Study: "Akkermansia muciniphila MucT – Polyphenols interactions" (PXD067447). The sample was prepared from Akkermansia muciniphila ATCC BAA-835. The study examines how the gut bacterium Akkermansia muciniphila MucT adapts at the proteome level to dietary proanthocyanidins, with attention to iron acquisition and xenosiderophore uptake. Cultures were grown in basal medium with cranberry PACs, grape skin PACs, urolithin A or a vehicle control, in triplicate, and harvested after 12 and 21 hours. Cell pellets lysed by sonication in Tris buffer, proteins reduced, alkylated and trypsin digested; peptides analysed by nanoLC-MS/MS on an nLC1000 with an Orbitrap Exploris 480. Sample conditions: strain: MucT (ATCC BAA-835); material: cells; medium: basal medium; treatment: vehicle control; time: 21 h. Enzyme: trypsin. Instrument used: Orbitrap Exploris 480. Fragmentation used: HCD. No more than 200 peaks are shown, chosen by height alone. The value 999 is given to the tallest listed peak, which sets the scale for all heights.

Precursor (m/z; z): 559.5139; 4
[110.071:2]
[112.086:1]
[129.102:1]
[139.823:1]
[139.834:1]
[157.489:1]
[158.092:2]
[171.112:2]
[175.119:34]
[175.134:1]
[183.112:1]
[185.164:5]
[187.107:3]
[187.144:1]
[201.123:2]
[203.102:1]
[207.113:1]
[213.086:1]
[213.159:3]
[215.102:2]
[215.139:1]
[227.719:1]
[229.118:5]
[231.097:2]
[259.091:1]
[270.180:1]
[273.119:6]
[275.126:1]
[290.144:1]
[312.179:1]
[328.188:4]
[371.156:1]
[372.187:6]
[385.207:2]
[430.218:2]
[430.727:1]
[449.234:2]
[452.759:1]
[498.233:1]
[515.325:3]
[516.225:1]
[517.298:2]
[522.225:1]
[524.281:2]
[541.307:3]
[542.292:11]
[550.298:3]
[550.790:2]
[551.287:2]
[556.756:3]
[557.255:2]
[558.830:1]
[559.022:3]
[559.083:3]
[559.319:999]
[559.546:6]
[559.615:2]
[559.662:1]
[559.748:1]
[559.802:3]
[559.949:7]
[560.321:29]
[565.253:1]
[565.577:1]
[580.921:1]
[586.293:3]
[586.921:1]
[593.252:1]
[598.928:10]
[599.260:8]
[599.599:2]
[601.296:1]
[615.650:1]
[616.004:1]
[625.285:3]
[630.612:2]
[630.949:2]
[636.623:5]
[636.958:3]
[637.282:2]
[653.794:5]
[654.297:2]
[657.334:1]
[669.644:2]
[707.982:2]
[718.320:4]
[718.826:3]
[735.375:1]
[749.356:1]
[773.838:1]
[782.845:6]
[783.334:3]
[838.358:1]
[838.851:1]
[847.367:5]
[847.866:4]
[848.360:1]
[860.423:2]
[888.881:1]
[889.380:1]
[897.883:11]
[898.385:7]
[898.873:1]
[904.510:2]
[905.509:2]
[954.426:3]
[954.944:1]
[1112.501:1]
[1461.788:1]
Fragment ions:
  175.119 y1
  312.179 y2
  449.234 y3
  586.293 y4
  657.334 y5
  1112.501 y10
  556.756 y10^2+
  625.285 y11^2+
  653.794 y12^2+
  718.320 y13^2+
  782.845 y14^2+
  522.225 y14^3+
  847.367 y15^2+
  565.253 y15^3+
  897.883 y16^2+
  598.928 y16^3+
  954.426 y17^2+
  636.623 y17^3+
  669.644 y18^3+
  707.982 y19^3+
  229.118 b2
  328.188 b3
  158.092 y1-17
  773.838 y14-18^2+
  838.358 y15-18^2+
  888.881 y16-18^2+
  889.380 y16-17^2+
  201.123 a2
  185.164 int VL-28
  187.107 int DV-28
  187.144 int LT-28
  203.102 int TE-28
  213.086 int TE-18
  213.159 int VL
  215.102 int DV
  215.139 int LT
  231.097 int TE
  259.091 int EE
  275.126 int HH
  110.071 H immonium
  112.086 R-17 immonium
  557.255 y10^2+ isotope
  599.260 y16^3+ isotope
  599.599 y16^3+ 2nd isotope
  636.958 y17^3+ isotope
  654.297 y12^2+ isotope
  718.826 y13^2+ isotope
  847.866 y15^2+ isotope
  898.385 y16^2+ isotope
Assignment: IDVLTEEEGHSGSSHAHHHR (99%)
Modifications: none; Chemical formula: C92H139N33O33; Monoisotopic mass: 2234.0213 Da; Intensity explained: 13%; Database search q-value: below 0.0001; Precursor neutral mass: 2234.026 Da; Residues the ladder does not order: S11-H15